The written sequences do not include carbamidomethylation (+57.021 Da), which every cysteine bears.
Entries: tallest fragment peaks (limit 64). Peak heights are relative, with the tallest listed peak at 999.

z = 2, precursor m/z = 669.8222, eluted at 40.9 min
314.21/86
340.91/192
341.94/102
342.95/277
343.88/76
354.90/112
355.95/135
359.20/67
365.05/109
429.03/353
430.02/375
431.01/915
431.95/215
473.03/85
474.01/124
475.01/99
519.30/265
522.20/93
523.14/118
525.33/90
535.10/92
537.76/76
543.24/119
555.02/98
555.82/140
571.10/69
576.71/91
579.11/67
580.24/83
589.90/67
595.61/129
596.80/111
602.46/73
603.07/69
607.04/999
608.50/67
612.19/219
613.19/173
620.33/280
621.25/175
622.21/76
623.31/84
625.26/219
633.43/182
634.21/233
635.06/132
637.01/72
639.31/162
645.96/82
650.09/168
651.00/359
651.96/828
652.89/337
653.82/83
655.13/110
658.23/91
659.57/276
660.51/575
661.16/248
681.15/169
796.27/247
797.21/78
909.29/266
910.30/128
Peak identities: 365.05 -> y3 +SMK | 681.15 -> y6 +CGV | 796.27 -> y7 +D | 909.29 -> y8 +L | 519.30 -> y9++ +K | 576.71 -> y10++ +D | 620.33 -> y11++ +S | 430.02 -> b4 | 543.24 -> b5 +L | 658.23 -> b6 +D | 525.33 -> b5-H2O | 660.51 -> precursor-H2O++ | 797.21 -> y7 M+1 | 910.30 -> y8 M+1
Sequence: VSDKLDCGVSMK, high
Chemical formula: C54H95N15O20S2 | Calculated mass: 1337.6319 Da

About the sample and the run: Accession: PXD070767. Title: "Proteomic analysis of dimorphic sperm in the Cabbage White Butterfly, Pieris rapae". The sample was prepared from Pieris rapae rapae. Recorded for this sample: health: wild-caught adult male. Enzyme used for proteolysis: trypsin. Fragmentation by CID; spectra measured on Orbitrap Fusion Lumos. Fragment tolerance: 0.5 m/z.